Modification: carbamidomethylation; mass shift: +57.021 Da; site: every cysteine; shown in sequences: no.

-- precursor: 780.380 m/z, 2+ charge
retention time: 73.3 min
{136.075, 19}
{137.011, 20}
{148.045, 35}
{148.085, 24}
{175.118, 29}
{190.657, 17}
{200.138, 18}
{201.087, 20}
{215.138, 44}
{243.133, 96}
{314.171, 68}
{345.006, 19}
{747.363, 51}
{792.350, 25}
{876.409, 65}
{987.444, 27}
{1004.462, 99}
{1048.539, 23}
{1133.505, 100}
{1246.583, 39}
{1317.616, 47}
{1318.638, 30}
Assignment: IEALEQENSELER (99%)
Modifications: none
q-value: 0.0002
Source protein: Girdin (CCDC88A, Q3V6T2)
Protein's organism: Homo sapiens
Order not shown by the fragments: I1-E2, N8-E12
Marked peaks:
1133.505: y9
1004.462: y8
243.133: b2
314.171: b3
876.409: y7
747.363: y6
1317.616: y11
215.138: a2
1246.583: y10
175.118: y1
987.444: y8-NH3
201.087: int. EA

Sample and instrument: Species: Homo sapiens. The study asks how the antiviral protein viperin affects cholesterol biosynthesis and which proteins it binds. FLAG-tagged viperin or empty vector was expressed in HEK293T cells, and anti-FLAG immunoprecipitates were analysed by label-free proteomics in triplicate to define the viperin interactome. The peptides come from proteins digested with trypsin. Instrument used: Orbitrap Fusion. Fragmentation used: HCD.